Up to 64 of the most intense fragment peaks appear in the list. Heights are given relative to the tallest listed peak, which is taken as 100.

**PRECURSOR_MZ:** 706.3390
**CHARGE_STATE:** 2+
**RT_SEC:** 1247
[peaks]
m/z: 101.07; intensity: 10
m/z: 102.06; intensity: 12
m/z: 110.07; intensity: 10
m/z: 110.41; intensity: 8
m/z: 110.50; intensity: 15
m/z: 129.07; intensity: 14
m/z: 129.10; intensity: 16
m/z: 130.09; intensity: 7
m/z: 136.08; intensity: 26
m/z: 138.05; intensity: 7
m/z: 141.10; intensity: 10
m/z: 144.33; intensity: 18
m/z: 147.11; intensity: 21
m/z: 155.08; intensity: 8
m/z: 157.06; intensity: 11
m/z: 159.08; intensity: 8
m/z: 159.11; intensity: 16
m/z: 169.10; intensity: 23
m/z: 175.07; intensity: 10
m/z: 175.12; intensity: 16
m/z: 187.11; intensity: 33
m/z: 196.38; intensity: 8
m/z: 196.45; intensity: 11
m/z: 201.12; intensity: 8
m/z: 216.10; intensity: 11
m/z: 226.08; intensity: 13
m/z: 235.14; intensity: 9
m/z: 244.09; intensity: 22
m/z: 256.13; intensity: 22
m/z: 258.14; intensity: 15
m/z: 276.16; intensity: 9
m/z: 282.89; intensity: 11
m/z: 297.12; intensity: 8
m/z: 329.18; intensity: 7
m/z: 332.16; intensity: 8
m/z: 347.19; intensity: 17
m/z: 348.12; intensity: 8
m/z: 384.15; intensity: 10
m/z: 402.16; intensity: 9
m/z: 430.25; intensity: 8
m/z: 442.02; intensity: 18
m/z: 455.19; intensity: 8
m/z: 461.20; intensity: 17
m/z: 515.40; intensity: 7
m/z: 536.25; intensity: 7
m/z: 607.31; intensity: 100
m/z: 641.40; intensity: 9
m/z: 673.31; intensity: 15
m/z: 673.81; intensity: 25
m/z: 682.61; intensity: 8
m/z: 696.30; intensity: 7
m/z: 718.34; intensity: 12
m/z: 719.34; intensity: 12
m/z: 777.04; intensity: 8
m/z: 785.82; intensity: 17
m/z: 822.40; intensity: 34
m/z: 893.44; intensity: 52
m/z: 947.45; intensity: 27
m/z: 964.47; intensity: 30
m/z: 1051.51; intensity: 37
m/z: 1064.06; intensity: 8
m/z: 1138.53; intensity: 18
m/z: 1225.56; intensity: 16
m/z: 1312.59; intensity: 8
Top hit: VSSSSAASQPYAEK - 99%
Mods: none
Precursor mass error: +0.5 ppm
Explained intensity: 62%
Cleavages seen: 10 of 13
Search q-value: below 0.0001
Order not fixed by the main ion series: V1-S2, S8-Q9, P10-Y11
Annotation: y5 607.31, y8 893.44, y10 1051.51, y7 822.40, b2 187.11, y9 964.47, y9-NH3 947.45, imm(Y) 136.08, b2-H2O 169.10, b3-H2O 256.13, y1 147.11, y11 1138.53, y3 347.19, int PYAE 461.20, y1-H2O 129.10, y12 1225.56, a2 159.11, y2-H2O 258.14, imm(E) 102.06, y6-NH3 718.34, int SS-H2O 157.06, int SQ 216.10, imm(Q) 101.07, int SS 175.07, y2 276.16, int SA 159.08, int PYA 332.16, y1-NH3 130.09, y3-H2O 329.18

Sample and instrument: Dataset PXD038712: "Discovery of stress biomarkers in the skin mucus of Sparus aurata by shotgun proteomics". The origin of the sample is Sparus aurata. Experimental condition: material: skin mucus; treatment: hypoxia. Cleavage enzyme: trypsin. The mass spectrometer was Q Exactive.